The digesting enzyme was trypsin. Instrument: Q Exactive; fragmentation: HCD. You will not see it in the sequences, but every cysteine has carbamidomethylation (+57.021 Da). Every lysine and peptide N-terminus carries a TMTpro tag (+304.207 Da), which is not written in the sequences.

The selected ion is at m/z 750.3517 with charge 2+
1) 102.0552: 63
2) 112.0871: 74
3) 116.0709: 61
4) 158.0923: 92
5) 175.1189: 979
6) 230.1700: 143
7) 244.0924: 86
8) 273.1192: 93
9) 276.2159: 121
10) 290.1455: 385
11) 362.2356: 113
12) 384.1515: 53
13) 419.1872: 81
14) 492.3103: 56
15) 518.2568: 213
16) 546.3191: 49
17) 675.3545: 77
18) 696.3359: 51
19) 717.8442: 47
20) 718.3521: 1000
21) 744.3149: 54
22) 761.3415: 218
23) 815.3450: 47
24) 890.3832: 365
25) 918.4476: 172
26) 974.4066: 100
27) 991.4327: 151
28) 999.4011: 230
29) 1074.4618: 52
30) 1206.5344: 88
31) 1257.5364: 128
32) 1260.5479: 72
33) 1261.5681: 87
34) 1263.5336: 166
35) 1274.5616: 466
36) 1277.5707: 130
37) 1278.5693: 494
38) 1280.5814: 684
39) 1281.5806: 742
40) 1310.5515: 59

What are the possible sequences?
GM[Oxidation]TENEVEDR 0.99

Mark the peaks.
102.0552 [imm(E)]; 112.0871 [imm(R-NH3)]; 158.0923 [y1-NH3]; 175.1189 [y1]; 273.1192 [y2-NH3]; 290.1455 [y2]; 362.2356 [b1]; 419.1872 [y3]; 518.2568 [y4]; 546.3191 [b3-CH4SO]; 718.3521 [precursor-CH4SO++]; 744.3149 [y6-NH3]; 761.3415 [y6]; 890.3832 [y7]; 918.4476 [b6-CH4SO]; 974.4066 [y8-NH3]; 991.4327 [y8]; 1074.4618 [y9-CH4SO]

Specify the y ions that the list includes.
y1, y2, y3, y4, y6, y7 and y8.

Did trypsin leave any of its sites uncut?
No site was missed.

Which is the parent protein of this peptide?
Cullin-2 (CUL2, Q13617), residues 405 to 414.

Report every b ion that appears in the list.
b1.